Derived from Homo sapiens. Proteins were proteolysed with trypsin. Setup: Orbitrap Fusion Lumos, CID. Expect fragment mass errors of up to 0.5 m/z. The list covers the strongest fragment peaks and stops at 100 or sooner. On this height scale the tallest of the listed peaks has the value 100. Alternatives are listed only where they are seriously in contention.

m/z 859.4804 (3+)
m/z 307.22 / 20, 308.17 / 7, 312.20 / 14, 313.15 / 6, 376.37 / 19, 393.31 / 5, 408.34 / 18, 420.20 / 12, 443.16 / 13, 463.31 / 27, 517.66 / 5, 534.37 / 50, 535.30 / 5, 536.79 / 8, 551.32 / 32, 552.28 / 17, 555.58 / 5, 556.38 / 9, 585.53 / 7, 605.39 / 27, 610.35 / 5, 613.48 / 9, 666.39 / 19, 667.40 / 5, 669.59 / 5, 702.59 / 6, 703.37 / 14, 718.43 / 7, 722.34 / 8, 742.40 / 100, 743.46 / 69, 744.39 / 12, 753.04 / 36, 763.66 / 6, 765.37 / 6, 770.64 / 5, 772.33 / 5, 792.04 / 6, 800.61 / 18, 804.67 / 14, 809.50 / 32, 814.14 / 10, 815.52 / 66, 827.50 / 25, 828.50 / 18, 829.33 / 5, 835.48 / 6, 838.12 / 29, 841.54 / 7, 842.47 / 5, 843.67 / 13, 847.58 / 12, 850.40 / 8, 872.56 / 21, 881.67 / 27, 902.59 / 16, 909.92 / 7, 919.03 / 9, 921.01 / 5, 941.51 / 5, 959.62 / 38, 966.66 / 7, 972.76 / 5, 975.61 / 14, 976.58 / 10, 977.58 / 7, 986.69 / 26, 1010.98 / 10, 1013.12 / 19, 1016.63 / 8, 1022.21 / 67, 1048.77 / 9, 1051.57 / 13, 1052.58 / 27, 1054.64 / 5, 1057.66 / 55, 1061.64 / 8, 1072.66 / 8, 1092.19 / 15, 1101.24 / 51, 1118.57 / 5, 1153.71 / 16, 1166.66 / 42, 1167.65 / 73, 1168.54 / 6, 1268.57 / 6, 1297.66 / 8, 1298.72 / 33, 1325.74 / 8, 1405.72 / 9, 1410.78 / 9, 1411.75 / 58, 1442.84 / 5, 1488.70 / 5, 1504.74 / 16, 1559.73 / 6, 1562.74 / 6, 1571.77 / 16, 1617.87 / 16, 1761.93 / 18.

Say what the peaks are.
b21(2+) (1022.21), y6 (815.52), b22(2+) (1057.66), b23(2+) (1101.24), y3 (534.37), y8 (959.62), b15(2+) (753.04), b16(2+) (809.50), b17(2+) (838.12), y19-H2O(2+) (1052.58), y4 (605.39), b18(2+) (881.67), y2 (463.31), b20(2+) (986.69), a9 (827.50), b18-H2O(2+) (872.56), y1 (376.37), b21-H2O(2+) (1013.12), b18 (1761.93), b16-H2O(2+) (800.61), y6(2+) (408.34), y7 (902.59), b16 (1617.87), b15 (1504.74), y21(2+) or y10-H2O (1153.71), b23-H2O(2+) (1092.19), b14(2+) (703.37), y17(2+) (975.61), y18(2+) (1010.98), b6 (556.38), y16(2+) (919.03), b14 (1405.72), b22-H2O(2+) (1048.77), y19(2+) (1061.64), y9 (1072.66), b8-H2O (722.34), y9(2+) (536.79), y5 (718.43), y3 iso1 (535.30), b7-NH3 (610.35), y9-H2O (1054.64), b19-H2O(2+) (921.01), y8-H2O (941.51)

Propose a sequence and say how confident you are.
NGVALTALDQDHVAVLGSPLAASK[+229.1629]
Confidence: high

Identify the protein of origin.
Nucleolar protein 11 (NOL11, Q9H8H0), residues 261 to 284.

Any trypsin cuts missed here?
No missed sites.

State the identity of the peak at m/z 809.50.
At m/z 809.50: b16(2+), corresponding to the first 16 residues (NGVALTALDQDHVAVL), charge 2+.

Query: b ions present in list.
b6, b14, b15, b16, b17, b18, b20, b21, b22 and b23.